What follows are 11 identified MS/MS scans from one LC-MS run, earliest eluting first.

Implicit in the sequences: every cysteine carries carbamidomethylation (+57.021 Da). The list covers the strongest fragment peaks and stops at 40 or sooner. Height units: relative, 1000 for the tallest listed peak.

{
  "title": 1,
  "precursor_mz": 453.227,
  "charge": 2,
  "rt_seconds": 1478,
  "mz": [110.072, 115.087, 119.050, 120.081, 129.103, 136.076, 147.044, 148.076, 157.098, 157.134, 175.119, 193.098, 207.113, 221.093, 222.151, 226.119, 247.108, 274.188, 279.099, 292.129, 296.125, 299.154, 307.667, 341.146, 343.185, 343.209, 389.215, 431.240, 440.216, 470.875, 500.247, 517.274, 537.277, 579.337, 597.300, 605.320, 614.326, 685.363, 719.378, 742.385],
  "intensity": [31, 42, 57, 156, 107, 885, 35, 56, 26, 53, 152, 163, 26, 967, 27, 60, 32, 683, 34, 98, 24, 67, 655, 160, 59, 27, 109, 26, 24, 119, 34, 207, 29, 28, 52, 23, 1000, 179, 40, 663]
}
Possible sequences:
1) YGAPQDVR, 0.99
Annotation: {"y1": 175.119, "y2": 274.188, "y3": 389.215, "y4": 517.274, "y5": 614.326, "y5++": 307.667, "y6": 685.363, "y6++": 343.185, "y7": 742.385, "b2": 221.093, "b3": 292.129, "y4-NH3": 500.247, "y5-NH3": 597.300, "y5-NH3++": 299.154, "a2": 193.098, "PQ internal": 226.119, "PQD internal": 341.146, "PQDV internal": 440.216, "imm Y": 136.076}

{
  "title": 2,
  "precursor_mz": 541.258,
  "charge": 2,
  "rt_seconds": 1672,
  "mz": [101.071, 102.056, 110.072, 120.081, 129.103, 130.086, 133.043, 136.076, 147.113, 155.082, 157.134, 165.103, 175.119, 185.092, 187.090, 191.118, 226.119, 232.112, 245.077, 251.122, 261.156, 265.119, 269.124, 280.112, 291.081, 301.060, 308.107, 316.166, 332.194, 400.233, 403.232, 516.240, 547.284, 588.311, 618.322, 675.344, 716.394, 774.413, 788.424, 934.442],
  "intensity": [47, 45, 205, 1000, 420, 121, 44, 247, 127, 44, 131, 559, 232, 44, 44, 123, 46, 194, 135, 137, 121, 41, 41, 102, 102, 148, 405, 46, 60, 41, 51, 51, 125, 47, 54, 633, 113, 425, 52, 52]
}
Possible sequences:
1) FCVGASQANK, 0.99
Annotation: {"y1": 147.113, "y2": 261.156, "y3": 332.194, "y5": 547.284, "y6": 618.322, "y7": 675.344, "y8": 774.413, "y9": 934.442, "b2": 308.107, "y1-H2O": 129.103, "y1-NH3": 130.086, "a2": 280.112, "imm Q": 101.071, "imm F": 120.081, "imm C(cam)": 133.043}

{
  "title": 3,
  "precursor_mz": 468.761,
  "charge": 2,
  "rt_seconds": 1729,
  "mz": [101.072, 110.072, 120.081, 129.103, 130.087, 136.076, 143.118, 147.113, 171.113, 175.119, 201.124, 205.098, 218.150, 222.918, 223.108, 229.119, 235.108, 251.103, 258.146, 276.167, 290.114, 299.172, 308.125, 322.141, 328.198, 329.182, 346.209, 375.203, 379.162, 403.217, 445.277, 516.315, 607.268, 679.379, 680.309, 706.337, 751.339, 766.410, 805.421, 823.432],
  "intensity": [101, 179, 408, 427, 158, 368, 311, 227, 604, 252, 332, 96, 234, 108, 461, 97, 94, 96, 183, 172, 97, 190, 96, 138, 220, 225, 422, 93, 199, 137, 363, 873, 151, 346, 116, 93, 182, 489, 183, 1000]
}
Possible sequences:
1) LGSYAVQAK, 0.99
Annotation: {"y1": 147.113, "y2": 218.150, "y3": 346.209, "y4": 445.277, "y5": 516.315, "y6": 679.379, "y7": 766.410, "y8": 823.432, "b2": 171.113, "b3": 258.146, "y1-H2O": 129.103, "y1-NH3": 130.087, "y2-NH3": 201.124, "y3-H2O": 328.198, "y3-NH3": 329.182, "y8-H2O": 805.421, "y8-H2O++": 403.217, "a2": 143.118, "SY-CO internal": 223.108, "YA internal": 235.108, "SY internal": 251.103, "GSY-H2O internal": 290.114, "AVQ internal": 299.172, "GSY internal": 308.125, "SYA internal": 322.141, "GSYA internal": 379.162, "imm Q": 101.072, "imm Y": 136.076}

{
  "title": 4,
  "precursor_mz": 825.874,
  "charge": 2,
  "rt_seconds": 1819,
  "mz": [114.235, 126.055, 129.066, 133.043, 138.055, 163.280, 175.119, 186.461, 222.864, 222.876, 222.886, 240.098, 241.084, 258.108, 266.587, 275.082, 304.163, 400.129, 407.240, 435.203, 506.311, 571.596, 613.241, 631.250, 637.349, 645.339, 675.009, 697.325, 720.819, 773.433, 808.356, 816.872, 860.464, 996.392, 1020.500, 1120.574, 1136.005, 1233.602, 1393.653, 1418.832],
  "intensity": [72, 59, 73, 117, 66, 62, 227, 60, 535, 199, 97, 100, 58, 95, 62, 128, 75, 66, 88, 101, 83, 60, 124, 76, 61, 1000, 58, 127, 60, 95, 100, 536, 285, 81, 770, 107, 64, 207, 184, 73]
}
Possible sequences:
1) EQCNVCSKPIMER, 0.99
Annotation: {"y1": 175.119, "y2": 304.163, "y3": 435.203, "y5": 645.339, "y6": 773.433, "y7": 860.464, "y8": 1020.500, "y10": 1233.602, "y11": 1393.653, "y11++": 697.325, "b2": 258.108, "b5": 631.250, "b2-H2O": 240.098, "b2-NH3": 241.084, "b3-H2O": 400.129, "b5-H2O": 613.241, "precursor-H2O++": 816.872, "CN internal": 275.082, "imm C(cam)": 133.043}

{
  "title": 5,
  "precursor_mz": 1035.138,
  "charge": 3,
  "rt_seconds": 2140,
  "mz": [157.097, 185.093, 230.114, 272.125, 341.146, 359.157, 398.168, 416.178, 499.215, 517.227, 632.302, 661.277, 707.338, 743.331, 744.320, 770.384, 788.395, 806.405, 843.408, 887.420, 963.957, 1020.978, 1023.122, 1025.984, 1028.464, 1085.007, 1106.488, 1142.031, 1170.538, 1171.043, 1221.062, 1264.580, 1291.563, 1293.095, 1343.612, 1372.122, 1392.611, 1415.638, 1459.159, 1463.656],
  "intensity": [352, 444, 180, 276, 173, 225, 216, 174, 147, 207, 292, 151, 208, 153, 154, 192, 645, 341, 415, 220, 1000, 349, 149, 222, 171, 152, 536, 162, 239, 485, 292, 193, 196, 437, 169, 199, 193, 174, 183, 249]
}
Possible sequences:
1) [Acetyl]-SGSSGTGSTGNQNPGSPRPGSTGTWNPGSSER, 0.90
Annotation: {"y6": 632.302, "y16++": 843.408, "y19++": 963.957, "y20++": 1020.978, "y21++": 1085.007, "y22++": 1142.031, "y23++": 1170.538, "y24++": 1221.062, "y25++": 1264.580, "y26++": 1293.095, "y27++": 1343.612, "y28++": 1372.122, "y29++": 1415.638, "y30++": 1459.159, "SP-CO internal": 157.097, "SP internal": 185.093, "y23++ M+1": 1171.043}

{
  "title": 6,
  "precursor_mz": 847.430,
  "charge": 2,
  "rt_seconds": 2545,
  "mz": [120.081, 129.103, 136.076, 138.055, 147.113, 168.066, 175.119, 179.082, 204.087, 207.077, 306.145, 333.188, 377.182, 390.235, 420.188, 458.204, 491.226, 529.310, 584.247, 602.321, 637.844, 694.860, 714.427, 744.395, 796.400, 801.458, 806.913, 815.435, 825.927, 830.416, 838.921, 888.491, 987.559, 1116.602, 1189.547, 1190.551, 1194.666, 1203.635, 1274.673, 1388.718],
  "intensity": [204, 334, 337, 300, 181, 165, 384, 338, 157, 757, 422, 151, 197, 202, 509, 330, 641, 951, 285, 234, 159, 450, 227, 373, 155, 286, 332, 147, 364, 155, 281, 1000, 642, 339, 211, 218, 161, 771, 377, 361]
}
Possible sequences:
1) [Carbamyl]-YVNASEVSSGKPVSAR, 0.99
Annotation: {"y1": 175.119, "y3": 333.188, "y5": 529.310, "y7": 714.427, "y8": 801.458, "y9": 888.491, "y10": 987.559, "y11": 1116.602, "y12": 1203.635, "y12++": 602.321, "y13": 1274.673, "y13++": 637.844, "y14": 1388.718, "y14++": 694.860, "y15++": 744.395, "b1": 207.077, "b2": 306.145, "b3": 420.188, "b4": 491.226, "a1": 179.082, "precursor-NH3++": 838.921, "imm Y": 136.076}

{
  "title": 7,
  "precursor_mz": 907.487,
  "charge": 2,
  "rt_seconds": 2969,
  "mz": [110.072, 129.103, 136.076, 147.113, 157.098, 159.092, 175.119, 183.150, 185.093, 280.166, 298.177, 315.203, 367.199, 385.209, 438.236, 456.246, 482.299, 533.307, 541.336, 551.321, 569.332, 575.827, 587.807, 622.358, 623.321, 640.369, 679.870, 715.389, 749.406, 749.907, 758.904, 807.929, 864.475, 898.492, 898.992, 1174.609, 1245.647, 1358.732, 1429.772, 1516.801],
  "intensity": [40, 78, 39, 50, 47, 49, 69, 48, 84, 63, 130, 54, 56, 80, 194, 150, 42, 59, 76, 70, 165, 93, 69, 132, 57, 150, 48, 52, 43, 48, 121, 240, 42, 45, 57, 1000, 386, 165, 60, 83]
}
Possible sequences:
1) SPISALAPTGKEEGLSTR, 0.90
Annotation: {"y1": 175.119, "y5": 533.307, "y11": 1174.609, "y11++": 587.807, "y12": 1245.647, "y12++": 623.321, "y13": 1358.732, "y13++": 679.870, "y14": 1429.772, "y14++": 715.389, "y15": 1516.801, "y15++": 758.904, "b2": 185.093, "b3": 298.177, "b4": 385.209, "b5": 456.246, "b6": 569.332, "b7": 640.369, "b3-H2O": 280.166, "b4-H2O": 367.199, "b5-H2O": 438.236, "b6-H2O": 551.321, "b7-H2O": 622.358, "a2": 157.098, "a6": 541.336, "PISAL internal": 482.299}

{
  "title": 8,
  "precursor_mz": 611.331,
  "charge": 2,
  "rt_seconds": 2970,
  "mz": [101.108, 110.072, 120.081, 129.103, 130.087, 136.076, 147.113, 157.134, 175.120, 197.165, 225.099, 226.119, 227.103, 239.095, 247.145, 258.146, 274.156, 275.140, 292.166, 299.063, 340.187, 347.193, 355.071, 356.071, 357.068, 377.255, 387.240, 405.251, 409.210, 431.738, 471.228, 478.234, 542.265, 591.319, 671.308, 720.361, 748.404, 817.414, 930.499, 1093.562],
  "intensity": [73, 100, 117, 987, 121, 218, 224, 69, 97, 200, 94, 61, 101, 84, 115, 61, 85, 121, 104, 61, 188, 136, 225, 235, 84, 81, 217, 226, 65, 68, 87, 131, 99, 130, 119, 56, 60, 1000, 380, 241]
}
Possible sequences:
1) KYLPELMAEK, 0.99
Annotation: {"y1": 147.113, "y3": 347.193, "y4": 478.234, "y5": 591.319, "y6": 720.361, "y7": 817.414, "y7++": 409.210, "y8": 930.499, "y9": 1093.562, "b2": 292.166, "b3": 405.251, "y1-H2O": 129.103, "y1-NH3": 130.087, "y2-H2O": 258.146, "b2-H2O": 274.156, "b2-NH3": 275.140, "b3-H2O": 387.240, "a1": 101.108, "a3": 377.255, "PE internal": 227.103, "LPE internal": 340.187, "PELM internal": 471.228, "PELMA internal": 542.265, "PELMAE internal": 671.308, "imm Y": 136.076}

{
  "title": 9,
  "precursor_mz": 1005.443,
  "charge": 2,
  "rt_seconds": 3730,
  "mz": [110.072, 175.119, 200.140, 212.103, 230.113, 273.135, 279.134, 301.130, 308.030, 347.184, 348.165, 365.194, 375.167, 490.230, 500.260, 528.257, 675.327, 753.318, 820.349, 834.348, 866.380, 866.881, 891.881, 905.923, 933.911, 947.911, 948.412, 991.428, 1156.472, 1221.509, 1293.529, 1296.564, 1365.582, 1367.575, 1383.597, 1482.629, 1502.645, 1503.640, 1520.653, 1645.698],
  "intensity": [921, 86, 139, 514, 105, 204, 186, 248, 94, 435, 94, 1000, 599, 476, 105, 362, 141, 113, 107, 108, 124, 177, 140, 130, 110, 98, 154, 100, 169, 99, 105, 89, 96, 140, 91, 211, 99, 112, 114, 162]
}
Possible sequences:
1) NLHYFNSDSFASHPNYP, 0.99
Annotation: {"y2": 279.134, "y4": 490.230, "y11": 1221.509, "y13": 1482.629, "y14": 1645.698, "y15++": 891.881, "b3": 365.194, "b4": 528.257, "b5": 675.327, "b8": 991.428, "b11": 1296.564, "b12": 1383.597, "b13": 1520.653, "b15++": 866.380, "b16++": 947.911, "y3-H2O": 375.167, "b3-H2O": 347.184, "b3-NH3": 348.165, "b12-H2O": 1365.582, "b13-H2O": 1502.645, "b13-NH3": 1503.640, "a2": 200.140, "a4": 500.260, "PN internal": 212.103, "HY-CO internal": 273.135, "HY internal": 301.130, "imm H": 110.072, "b15++ M+1": 866.881, "b16++ M+1": 948.412}

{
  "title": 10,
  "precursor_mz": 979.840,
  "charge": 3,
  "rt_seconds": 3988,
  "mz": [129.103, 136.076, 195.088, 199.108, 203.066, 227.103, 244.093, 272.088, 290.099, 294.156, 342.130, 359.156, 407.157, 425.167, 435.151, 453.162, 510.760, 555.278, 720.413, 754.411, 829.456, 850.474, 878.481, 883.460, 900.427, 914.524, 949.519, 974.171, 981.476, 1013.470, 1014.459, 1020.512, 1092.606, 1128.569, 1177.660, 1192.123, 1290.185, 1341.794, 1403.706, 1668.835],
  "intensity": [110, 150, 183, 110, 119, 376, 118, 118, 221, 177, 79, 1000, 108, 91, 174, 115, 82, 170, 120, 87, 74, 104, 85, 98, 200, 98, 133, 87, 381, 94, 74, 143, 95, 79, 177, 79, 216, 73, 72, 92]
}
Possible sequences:
1) SDSYMGLDQIKPLKLEVHEAKPVPEN, 0.90
Annotation: {"y3": 359.156, "y5": 555.278, "y7": 754.411, "y8": 883.460, "y9": 1020.512, "y9++": 510.760, "y15++": 850.474, "y16++": 914.524, "y19++": 1092.606, "y21++": 1177.660, "b2": 203.066, "b3": 290.099, "b4": 453.162, "b21++": 1192.123, "b23++": 1290.185, "y2-H2O": 244.093, "y3-NH3": 342.130, "b3-H2O": 272.088, "b4-H2O": 435.151, "a4": 425.167, "precursor-NH3+++": 974.171, "PE-CO internal": 199.108, "PE internal": 227.103, "imm Y": 136.076}

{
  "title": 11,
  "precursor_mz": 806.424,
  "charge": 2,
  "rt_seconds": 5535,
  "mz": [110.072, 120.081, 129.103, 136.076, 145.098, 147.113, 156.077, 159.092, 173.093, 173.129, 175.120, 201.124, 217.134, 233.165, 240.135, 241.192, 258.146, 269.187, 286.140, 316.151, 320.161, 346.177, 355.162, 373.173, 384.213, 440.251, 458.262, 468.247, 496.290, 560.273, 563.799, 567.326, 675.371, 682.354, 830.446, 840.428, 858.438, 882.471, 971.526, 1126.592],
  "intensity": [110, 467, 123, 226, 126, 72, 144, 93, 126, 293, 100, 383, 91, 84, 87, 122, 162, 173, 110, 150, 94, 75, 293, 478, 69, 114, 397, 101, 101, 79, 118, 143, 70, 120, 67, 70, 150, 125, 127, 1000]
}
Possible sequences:
1) SLDGIPFTVDAGGLIH, 0.99
Annotation: {"y1": 156.077, "y5": 496.290, "y6": 567.326, "y7": 682.354, "y9": 882.471, "y11": 1126.592, "y11++": 563.799, "b2": 201.124, "b3": 316.151, "b4": 373.173, "b4-H2O": 355.162, "b5-H2O": 468.247, "a2": 173.129, "LDG internal": 286.140, "PFT internal": 346.177, "PFTVD internal": 560.273, "imm H": 110.072, "imm F": 120.081}

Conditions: The sample was prepared from Homo sapiens. Peptides were fragmented with HCD.